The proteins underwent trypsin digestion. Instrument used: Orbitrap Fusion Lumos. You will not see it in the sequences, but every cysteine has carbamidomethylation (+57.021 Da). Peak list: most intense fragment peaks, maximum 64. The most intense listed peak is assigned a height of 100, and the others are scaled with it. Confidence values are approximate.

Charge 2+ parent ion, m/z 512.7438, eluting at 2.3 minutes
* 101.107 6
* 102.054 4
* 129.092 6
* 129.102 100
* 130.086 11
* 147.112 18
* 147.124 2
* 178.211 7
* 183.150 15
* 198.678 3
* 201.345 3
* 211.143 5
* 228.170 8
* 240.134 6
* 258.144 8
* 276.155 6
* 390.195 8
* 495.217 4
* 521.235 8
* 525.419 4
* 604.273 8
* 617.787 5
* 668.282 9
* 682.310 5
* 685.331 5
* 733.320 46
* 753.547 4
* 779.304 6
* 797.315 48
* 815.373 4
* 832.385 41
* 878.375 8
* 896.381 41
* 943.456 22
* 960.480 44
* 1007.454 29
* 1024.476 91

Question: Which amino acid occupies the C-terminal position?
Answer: K, that is, lysine.

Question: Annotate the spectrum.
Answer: 129.102: y1-H2O+; 1024.476: precursor+; 797.315: y6+; 733.320: y6-CH4SO+; 832.385: y7-CH4SO+; 896.381: y7+; 147.112: y1+; 130.086: y1-NH3+; 228.170: b2+; 878.375: b7+; 258.144: y2-H2O+; 604.273: y5-CH4SO+; 521.235: y4+; 390.195: y3+; 101.107: a1+; 276.155: y2+; 779.304: y6-H2O+; 211.143: b2-NH3+; 685.331: b6-CH4SO+; 102.054: imm(E)

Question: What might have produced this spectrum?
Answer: KVEM[Oxidation]MNEK
Probability correct: 85%
Other candidates: KVEMM[Oxidation]NEK, 10%
Too few site-determining ions to place the modification firmly.

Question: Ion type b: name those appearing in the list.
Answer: b2 and b7.

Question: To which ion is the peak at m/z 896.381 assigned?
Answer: The signal at m/z 896.381 corresponds to y7+, namely the last 7 residues (VEMMNEK), charge 1+.

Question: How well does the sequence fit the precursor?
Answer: Calculation gives m/z 512.7437, hence an error of +0.1 ppm.

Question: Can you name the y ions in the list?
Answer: y1, y2, y3, y4, y6 and y7.